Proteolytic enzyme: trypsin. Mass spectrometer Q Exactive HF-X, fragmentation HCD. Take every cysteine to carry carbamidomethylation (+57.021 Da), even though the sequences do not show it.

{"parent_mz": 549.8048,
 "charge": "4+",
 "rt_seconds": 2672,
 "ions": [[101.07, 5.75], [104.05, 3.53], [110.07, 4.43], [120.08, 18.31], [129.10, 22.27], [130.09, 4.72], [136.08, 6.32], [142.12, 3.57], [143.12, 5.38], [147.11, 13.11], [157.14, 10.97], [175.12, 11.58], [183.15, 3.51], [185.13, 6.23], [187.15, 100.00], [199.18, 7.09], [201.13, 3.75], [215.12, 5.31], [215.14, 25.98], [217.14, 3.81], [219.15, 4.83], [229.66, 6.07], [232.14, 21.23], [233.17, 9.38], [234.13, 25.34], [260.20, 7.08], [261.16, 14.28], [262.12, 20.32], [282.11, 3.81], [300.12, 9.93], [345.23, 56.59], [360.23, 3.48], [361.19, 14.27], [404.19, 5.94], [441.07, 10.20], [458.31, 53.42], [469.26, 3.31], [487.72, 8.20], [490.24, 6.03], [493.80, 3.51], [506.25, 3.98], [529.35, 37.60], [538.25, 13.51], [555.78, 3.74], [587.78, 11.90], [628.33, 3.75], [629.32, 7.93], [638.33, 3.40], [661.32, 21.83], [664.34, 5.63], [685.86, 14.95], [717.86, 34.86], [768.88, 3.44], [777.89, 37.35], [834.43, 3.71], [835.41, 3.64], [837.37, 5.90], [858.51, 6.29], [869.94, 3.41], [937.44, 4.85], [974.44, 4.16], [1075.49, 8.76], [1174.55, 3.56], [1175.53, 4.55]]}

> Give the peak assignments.
175.12 [y1 +R]; 232.14 [y2 +G]; 345.23 [y3 +I]; 458.31 [y4 +I]; 229.66 [y4 2+]; 529.35 [y5 +A]; 262.12 [b2 +NF]; 361.19 [b3 +V]; 490.24 [b4 +E]; 628.33 [b11 2+]; 777.89 [b14 2+ +PSD]; 834.43 [b15 2+ +L]; 869.94 [b16 2+ +A]; 215.12 [y2-NH3]; 768.88 [b14-H2O 2+]; 234.13 [a2]; 157.14 [int LA-CO]; 185.13 [int LA]; 282.11 [int PSD-H2O]; 300.12 [int PSD]; 638.33 [int PKPEDA]; 120.08 [Imm-F]

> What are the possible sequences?
NFVEKPKPEDAPSDLAIIGR - confident, 99%
Another precursor seems to contribute: TIIFVTHDM(ox)DEALK, 3+, precursor 550.29. Ions: 147.11 [y1]; 215.14 [b2]; 260.20 [y2]; 837.37 [y7]; 974.44 [y8]; 1075.49 [y9]; 1174.55 [y10]